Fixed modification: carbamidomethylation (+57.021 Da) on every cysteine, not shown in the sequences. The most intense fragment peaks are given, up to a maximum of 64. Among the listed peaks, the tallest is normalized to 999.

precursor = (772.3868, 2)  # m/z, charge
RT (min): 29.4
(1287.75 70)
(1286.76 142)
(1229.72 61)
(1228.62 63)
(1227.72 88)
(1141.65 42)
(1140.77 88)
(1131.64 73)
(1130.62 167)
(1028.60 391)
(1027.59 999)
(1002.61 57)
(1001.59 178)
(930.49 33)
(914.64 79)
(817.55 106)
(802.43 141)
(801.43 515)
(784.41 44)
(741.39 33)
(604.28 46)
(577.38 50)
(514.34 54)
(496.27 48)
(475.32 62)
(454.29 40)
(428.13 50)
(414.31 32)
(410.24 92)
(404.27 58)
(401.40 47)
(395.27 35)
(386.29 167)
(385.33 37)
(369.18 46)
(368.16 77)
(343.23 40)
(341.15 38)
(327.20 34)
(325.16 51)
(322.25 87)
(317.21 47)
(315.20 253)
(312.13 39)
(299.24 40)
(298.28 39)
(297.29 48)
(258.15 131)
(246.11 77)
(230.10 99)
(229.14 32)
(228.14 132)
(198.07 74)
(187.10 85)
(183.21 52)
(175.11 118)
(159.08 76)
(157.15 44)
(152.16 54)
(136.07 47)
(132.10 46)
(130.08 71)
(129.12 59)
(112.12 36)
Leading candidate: AWGVESLPAHTGYR (prob. 99%)
PTMs: none
Theoretical neutral mass: 1542.7579 Da
Share of listed intensity explained: 41%
Protein match: Formate dehydrogenase H (fdhF, P07658)
Species: Escherichia coli
Precursor neutral mass: 1542.759 Da
Residues the ladder does not order: A1-W2, P8-H10, G12-Y13
Peak assignments: y1 at 175.11; y3 at 395.27; y4 at 496.27; y7 at 801.43; y7 2+ at 401.40; y8 at 914.64; y9 at 1001.59; y10 at 1130.62; y12 at 1286.76; b2 at 258.15; b3 at 315.20; b4 at 414.31; y1-H2O at 157.15; y7-NH3 at 784.41; b3-H2O at 297.29; a2 at 230.10; a4 at 386.29; imm. Y at 136.07; imm. W at 159.08; y7 M+1 at 802.43; y9 M+1 at 1002.61; y12 M+1 at 1287.75

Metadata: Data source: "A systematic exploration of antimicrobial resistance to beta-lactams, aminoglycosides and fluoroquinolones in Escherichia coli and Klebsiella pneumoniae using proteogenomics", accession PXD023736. The specimen is from Escherichia coli. The sample: material: cell pellet; medium: Mueller-Hinton II broth; time: overnight culture. Proteolytic enzyme: trypsin. MS2 spectra: HCD, acquired on Orbitrap Fusion Lumos. Fragment m/z values are accurate only to about 0.5.